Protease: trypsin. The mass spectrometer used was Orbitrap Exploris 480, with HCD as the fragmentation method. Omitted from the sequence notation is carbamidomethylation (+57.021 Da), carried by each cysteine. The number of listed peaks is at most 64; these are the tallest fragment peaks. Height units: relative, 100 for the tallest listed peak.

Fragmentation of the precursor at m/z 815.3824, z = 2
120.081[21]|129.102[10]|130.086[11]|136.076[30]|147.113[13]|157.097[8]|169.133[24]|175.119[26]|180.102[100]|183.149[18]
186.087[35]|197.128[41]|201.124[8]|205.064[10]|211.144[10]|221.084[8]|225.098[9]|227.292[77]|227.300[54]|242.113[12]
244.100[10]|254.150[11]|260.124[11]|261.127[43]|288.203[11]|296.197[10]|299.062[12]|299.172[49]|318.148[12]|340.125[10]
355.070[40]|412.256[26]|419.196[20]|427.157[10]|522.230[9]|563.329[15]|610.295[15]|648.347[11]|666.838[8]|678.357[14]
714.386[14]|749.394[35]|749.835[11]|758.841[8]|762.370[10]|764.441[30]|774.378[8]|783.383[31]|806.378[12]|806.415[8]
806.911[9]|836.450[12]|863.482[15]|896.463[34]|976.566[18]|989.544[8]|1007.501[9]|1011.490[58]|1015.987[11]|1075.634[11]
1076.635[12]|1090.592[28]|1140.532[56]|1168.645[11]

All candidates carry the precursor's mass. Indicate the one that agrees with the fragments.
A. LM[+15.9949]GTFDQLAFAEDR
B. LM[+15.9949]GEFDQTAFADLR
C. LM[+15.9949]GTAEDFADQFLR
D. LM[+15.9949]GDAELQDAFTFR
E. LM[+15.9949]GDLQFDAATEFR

Answer: C (LM[+15.9949]GTAEDFADQFLR).

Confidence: high
Identified fragments: 175.119 y(1), 288.203 y(2), 563.329 y(4), 678.357 y(5), 749.394 y(6), 896.463 y(7), 1011.490 y(8), 1140.532 y(9), 758.841 y(13)++, 261.127 b(2), 318.148 b(3), 419.196 b(4), 749.835 y(13)-H2O++, 197.128 b(2)-CH4SO, 254.150 b(3)-CH4SO, 783.383 parent-CH4SO++, 806.378 parent-H2O++, 120.081 imm F